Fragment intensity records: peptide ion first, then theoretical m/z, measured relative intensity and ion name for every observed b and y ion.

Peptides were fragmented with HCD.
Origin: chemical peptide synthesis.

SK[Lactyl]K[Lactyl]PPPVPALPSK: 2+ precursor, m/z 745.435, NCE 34
mz:147.1128 ab:13 y1
mz:234.1448 ab:2 y2
mz:288.1554 ab:30 b2
mz:331.1976 ab:15 y3
mz:444.2816 ab:2 y4
mz:453.2764 ab:9 y9²⁺
mz:488.2715 ab:43 b3
mz:488.2791 ab:43 b8²⁺
mz:501.8028 ab:13 y10²⁺
mz:601.8608 ab:2 y11²⁺
mz:612.3715 ab:27 y6
mz:808.4927 ab:13 y8
mz:878.4982 ab:2 b7
mz:905.5455 ab:34 y9
mz:1002.5983 ab:100 y10
mz:1202.7144 ab:6 y11

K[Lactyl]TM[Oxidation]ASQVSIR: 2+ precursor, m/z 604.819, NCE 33
mz:175.1190 ab:28 y1
mz:288.2030 ab:8 y2
mz:302.1711 ab:40 b2
mz:345.2007 ab:1 y6²⁺
mz:375.2350 ab:44 y3
mz:449.2065 ab:20 b3
mz:454.2369 ab:4 y8²⁺
mz:474.3035 ab:22 y4
mz:504.7608 ab:4 y9²⁺
mz:520.2435 ab:6 b4
mz:602.3621 ab:26 y5
mz:607.2756 ab:2 b5
mz:689.3940 ab:76 y6
mz:760.4312 ab:100 y7
mz:907.4666 ab:84 y8
mz:1008.5143 ab:52 y9

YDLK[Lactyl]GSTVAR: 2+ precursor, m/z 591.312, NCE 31
mz:175.1190 ab:24 y1
mz:246.1561 ab:7 y2
mz:279.0975 ab:33 b2
mz:325.1632 ab:1 b5²⁺
mz:345.2245 ab:3 y3
mz:392.1816 ab:10 b3
mz:395.7245 ab:12 y7²⁺
mz:446.2722 ab:5 y4
mz:452.2665 ab:10 y8²⁺
mz:509.7800 ab:1 y9²⁺
mz:533.3042 ab:15 y5
mz:590.3256 ab:100 y6
mz:592.2977 ab:34 b4
mz:790.4418 ab:32 y7
mz:837.3989 ab:1 b7
mz:903.5258 ab:22 y8
mz:1018.5527 ab:10 y9

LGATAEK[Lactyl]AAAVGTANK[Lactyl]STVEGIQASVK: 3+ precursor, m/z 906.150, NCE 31
mz:147.1128 ab:50 y1
mz:171.1128 ab:15 b2
mz:242.1499 ab:13 b3
mz:246.1812 ab:14 y2
mz:333.2133 ab:24 y3
mz:343.1976 ab:27 b4
mz:404.2504 ab:25 y4
mz:407.7189 ab:10 b8²⁺
mz:414.2347 ab:22 b5
mz:443.2375 ab:8 b9²⁺
mz:478.7560 ab:5 b10²⁺
mz:516.2902 ab:2 y10²⁺
mz:528.2902 ab:11 b11²⁺
mz:532.3090 ab:41 y5
mz:543.2773 ab:18 b6
mz:559.8062 ab:5 y11²⁺
mz:642.8433 ab:1 b14²⁺
mz:645.3930 ab:11 y6
mz:699.8648 ab:3 b15²⁺
mz:702.4145 ab:77 y7
mz:743.3934 ab:31 b7
mz:799.9229 ab:24 b16²⁺
mz:814.4305 ab:34 b8
mz:831.4388 ab:100 y16²⁺
mz:831.4570 ab:100 y8
mz:843.4388 ab:1 b17²⁺
mz:880.9731 ab:5 y17²⁺
mz:885.4677 ab:27 b9
mz:930.5255 ab:43 y9
mz:943.4969 ab:6 b19²⁺
mz:956.5048 ab:38 b10
mz:987.5287 ab:4 y20²⁺
mz:1031.5731 ab:57 y10
mz:1036.5289 ab:4 b21²⁺
mz:1055.5731 ab:27 b11
mz:1118.6052 ab:79 y11
mz:1213.6423 ab:6 b13
mz:1284.6794 ab:4 b14
mz:1318.7213 ab:5 y12
mz:1398.7223 ab:4 b15
mz:1432.7642 ab:16 y13
mz:1598.8384 ab:4 b16
mz:1661.8705 ab:3 y16

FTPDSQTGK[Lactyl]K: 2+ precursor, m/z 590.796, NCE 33
mz:147.1128 ab:17 y1
mz:249.1234 ab:17 b2
mz:347.2289 ab:6 y2
mz:404.2504 ab:14 y3
mz:466.7378 ab:100 y8²⁺
mz:505.2980 ab:21 y4
mz:517.2617 ab:5 y9²⁺
mz:633.3566 ab:4 y5
mz:720.3887 ab:36 y6
mz:835.4156 ab:40 y7
mz:932.4683 ab:82 y8
mz:1033.5160 ab:3 y9

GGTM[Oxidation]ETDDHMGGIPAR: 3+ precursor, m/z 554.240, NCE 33
mz:115.0502 ab:2 b2
mz:172.1080 ab:4 y3²⁺
mz:175.1190 ab:22 y1
mz:216.0979 ab:11 b3
mz:246.1561 ab:2 y2
mz:343.2088 ab:38 y3
mz:351.1918 ab:2 y7²⁺
mz:363.1333 ab:1 b4
mz:419.7213 ab:14 y8²⁺
mz:456.2929 ab:3 y4
mz:477.2347 ab:15 y9²⁺
mz:492.1759 ab:2 b5
mz:513.3143 ab:14 y5
mz:534.7482 ab:10 y10²⁺
mz:570.3358 ab:100 y6
mz:585.2720 ab:33 y11²⁺
mz:649.7933 ab:34 y12²⁺
mz:701.3763 ab:54 y7
mz:723.3110 ab:15 y13²⁺
mz:838.4352 ab:6 y8
mz:953.4622 ab:4 y9
mz:1068.4891 ab:4 y10
mz:1169.5367 ab:4 y11
mz:1298.5793 ab:1 y12

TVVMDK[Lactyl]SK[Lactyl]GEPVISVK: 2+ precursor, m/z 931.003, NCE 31
mz:147.1128 ab:33 y1
mz:201.1234 ab:100 b2
mz:246.1812 ab:13 y2
mz:300.1918 ab:49 b3
mz:333.2133 ab:65 y3
mz:431.2323 ab:7 b4
mz:446.2973 ab:30 y4
mz:545.3657 ab:2 y5
mz:546.2592 ab:10 b5
mz:642.4185 ab:73 y6
mz:658.3770 ab:11 y11²⁺
mz:708.3580 ab:1 b12²⁺
mz:746.3753 ab:2 b6
mz:771.4611 ab:8 y7
mz:781.4107 ab:2 y13²⁺
mz:828.4825 ab:54 y8
mz:833.4073 ab:5 b7
mz:1028.5986 ab:28 y9
mz:1090.5449 ab:1 b9
mz:1115.6306 ab:44 y10
mz:1219.5875 ab:4 b10
mz:1315.7467 ab:16 y11
mz:1415.7086 ab:1 b12
mz:1430.7737 ab:19 y12
mz:1528.7927 ab:1 b13
mz:1561.8142 ab:15 y13
mz:1660.8826 ab:3 y14

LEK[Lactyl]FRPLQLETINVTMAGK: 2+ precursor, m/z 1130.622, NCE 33
mz:147.1128 ab:24 y1
mz:204.1343 ab:75 y2
mz:243.1339 ab:16 b2
mz:275.1714 ab:100 y3
mz:406.2119 ab:66 y4
mz:443.2500 ab:24 b3
mz:507.2596 ab:82 y5
mz:590.3184 ab:5 b4
mz:599.3531 ab:17 b9²⁺
mz:606.3279 ab:21 y6
mz:663.8745 ab:25 b10²⁺
mz:714.3983 ab:59 b11²⁺
mz:720.3709 ab:25 y7
mz:746.4196 ab:29 b5
mz:827.9618 ab:18 b13²⁺
mz:833.4550 ab:6 y8
mz:877.4960 ab:23 b14²⁺
mz:909.5007 ab:6 y16²⁺
mz:928.0198 ab:9 b15²⁺
mz:934.5026 ab:9 y9
mz:956.5564 ab:15 b7
mz:1009.5588 ab:9 y17²⁺
mz:1063.5452 ab:4 y10
mz:1084.6150 ab:44 b8
mz:1176.6293 ab:4 y11
mz:1197.6990 ab:23 b9
mz:1326.7416 ab:63 b10
mz:1427.7893 ab:41 b11
mz:1514.8247 ab:10 y14
mz:1540.8734 ab:39 b12
mz:1654.9163 ab:34 b13
mz:1753.9847 ab:19 b14
mz:1855.0323 ab:13 b15
mz:1986.0729 ab:10 b16

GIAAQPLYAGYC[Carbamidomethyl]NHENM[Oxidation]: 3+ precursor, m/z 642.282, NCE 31
mz:166.0532 ab:3 y1
mz:171.1128 ab:23 b2
mz:242.1499 ab:100 b3
mz:280.0962 ab:5 y2
mz:313.1870 ab:8 b4
mz:409.1388 ab:2 y3
mz:410.6393 ab:1 y6²⁺
mz:441.2456 ab:10 b5
mz:520.6816 ab:3 y8²⁺
mz:538.2984 ab:5 b6
mz:546.1977 ab:1 y4
mz:651.3824 ab:5 b7
mz:660.2406 ab:1 y5
mz:814.4457 ab:1 b8
mz:885.4828 ab:1 b9
mz:942.5043 ab:1 b10
mz:1040.3561 ab:2 y8

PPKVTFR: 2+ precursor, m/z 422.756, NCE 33
mz:175.1190 ab:14 y1
mz:195.1128 ab:20 b2
mz:322.1874 ab:1 y2
mz:325.7029 ab:53 y5²⁺
mz:374.2292 ab:27 y6²⁺
mz:423.2350 ab:7 y3
mz:650.3984 ab:100 y5
mz:747.4512 ab:33 y6

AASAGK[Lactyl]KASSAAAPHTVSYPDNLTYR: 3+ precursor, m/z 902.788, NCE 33
mz:143.0815 ab:4 b2
mz:175.1190 ab:30 y1
mz:338.1823 ab:25 y2
mz:358.1721 ab:7 b5
mz:439.2299 ab:35 y3
mz:552.3140 ab:20 y4
mz:666.3569 ab:77 y5
mz:781.3839 ab:100 y6
mz:1378.7074 ab:14 b15

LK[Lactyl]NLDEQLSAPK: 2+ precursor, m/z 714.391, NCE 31
mz:147.1128 ab:57 y1
mz:244.1656 ab:82 y2
mz:314.2074 ab:87 b2
mz:315.2027 ab:34 y3
mz:393.2056 ab:1 b6²⁺
mz:402.2347 ab:31 y4
mz:428.2504 ab:52 b3
mz:515.3188 ab:19 y5
mz:541.3344 ab:6 b4
mz:557.2930 ab:1 b9²⁺
mz:641.3379 ab:1 b11²⁺
mz:643.3774 ab:9 y6
mz:656.3614 ab:4 b5
mz:657.8486 ab:7 y11²⁺
mz:772.4199 ab:26 y7
mz:785.4039 ab:2 b6
mz:887.4469 ab:34 y8
mz:913.4625 ab:6 b7
mz:1000.5309 ab:35 y9
mz:1026.5466 ab:2 b8
mz:1113.5786 ab:1 b9
mz:1114.5739 ab:100 y10
mz:1314.6899 ab:5 y11

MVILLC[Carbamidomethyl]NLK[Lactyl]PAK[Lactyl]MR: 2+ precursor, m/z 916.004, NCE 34
mz:175.1190 ab:17 y1
mz:231.1162 ab:64 b2
mz:306.1594 ab:7 y2
mz:344.2002 ab:48 b3
mz:457.2843 ab:19 b4
mz:506.2755 ab:4 y3
mz:570.3683 ab:3 b5
mz:577.3126 ab:3 y4
mz:674.3654 ab:100 y5
mz:874.4815 ab:40 y6
mz:987.5656 ab:17 y7
mz:1101.6085 ab:27 y8